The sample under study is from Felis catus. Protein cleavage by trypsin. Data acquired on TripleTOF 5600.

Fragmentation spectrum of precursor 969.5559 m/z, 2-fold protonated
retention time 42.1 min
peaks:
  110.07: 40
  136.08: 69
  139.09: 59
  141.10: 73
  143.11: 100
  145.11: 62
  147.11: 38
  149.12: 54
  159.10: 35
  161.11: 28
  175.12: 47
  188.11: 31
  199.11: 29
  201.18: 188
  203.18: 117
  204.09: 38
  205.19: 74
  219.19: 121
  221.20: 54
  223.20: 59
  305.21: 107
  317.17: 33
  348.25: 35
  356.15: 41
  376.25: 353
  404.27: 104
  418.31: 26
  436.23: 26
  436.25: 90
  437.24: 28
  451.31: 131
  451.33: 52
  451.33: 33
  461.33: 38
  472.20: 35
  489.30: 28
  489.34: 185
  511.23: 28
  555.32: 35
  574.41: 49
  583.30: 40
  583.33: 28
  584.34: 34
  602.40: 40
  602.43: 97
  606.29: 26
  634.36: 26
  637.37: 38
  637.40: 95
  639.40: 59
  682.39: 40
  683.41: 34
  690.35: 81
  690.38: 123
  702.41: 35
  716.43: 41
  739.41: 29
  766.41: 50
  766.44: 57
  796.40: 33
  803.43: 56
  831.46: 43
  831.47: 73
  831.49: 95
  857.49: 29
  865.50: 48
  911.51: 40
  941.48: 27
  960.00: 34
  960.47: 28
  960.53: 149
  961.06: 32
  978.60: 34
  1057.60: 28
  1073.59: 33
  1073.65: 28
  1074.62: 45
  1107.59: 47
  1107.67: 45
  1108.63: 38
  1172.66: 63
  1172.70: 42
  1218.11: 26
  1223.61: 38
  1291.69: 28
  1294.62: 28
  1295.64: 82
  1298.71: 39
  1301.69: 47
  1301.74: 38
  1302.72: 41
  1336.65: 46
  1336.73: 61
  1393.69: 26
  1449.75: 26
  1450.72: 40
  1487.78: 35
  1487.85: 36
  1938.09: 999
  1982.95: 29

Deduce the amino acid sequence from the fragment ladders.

The 2+ precursor at m/z 969.5559 corresponds to a neutral mass of 1937.097 Da.

y-ion ladder, read starting at the C-terminus, from H2O plus a proton (19.018):
y1 451.33: +432.31 = K(+304.21)
y2 637.40: +186.07 = W
y3 766.44: +129.04 = E
y4 865.50: +99.06 = V
y5 978.60: +113.10 = L/I
y(n) 1336.73: +358.13 = a gap (residues unknown)
Subtracting the last y ion from MH+: 601.37 = a gap (residues unknown)

b series, N-terminal residue first, counted from a proton (1.007):
b1 376.25: +375.24 = A with the terminal +304.21
b2 489.34: +113.09 = L/I
b3 602.43: +113.09 = L/I
b5 831.49: +229.06 = a gap that could be D + N
b6 960.53: +129.04 = E
b8 1172.70: +212.17 = a gap that could be L/I + V
b9 1301.74: +129.04 = E
(MH+ - H2O) less the final b ion: 618.35 = a gap (residues unknown)

So far the sequence reads [iTRAQ8plex]-ALL[229.06]ELVEWK[iTRAQ8plex], with masses in place of the unread parts. Each L may be isoleucine.

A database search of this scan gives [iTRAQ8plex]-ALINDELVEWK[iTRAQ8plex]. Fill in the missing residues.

229.06 = ND (calculated 229.070)
The peptide's calculated mass is 1937.108 Da.

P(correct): 99%
Annotated peaks:
451.33: y1
637.40: y2
766.44: y3
865.50: y4
978.60: y5
1336.73: y8
376.25: b1
489.34: b2
602.43: b3
831.49: b5
960.53: b6
1172.70: b8
1301.74: b9
1487.78: b10
348.25: a1
574.41: a3
961.06: prec-NH3^2
305.21: intact tag